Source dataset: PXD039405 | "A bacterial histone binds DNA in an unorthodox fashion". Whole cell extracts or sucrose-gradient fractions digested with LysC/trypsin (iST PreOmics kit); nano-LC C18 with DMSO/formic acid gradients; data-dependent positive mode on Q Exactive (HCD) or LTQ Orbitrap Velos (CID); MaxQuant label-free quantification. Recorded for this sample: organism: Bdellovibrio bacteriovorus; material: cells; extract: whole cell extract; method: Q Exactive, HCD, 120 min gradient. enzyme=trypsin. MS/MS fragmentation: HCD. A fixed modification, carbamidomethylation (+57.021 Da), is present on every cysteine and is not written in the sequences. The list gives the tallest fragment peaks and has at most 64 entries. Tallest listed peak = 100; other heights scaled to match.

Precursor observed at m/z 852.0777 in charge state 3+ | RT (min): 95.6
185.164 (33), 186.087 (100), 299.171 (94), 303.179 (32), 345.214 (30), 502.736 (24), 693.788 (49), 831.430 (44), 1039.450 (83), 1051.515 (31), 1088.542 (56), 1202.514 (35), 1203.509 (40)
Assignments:
mz,ion
303.179,y(2) +QR
831.430,y(7)
186.087,b(2) +AN
299.171,b(3) +L
Peptide matches:
1. ANLVPAGEDQNPM(ox)IEQTNEIAQR: 60%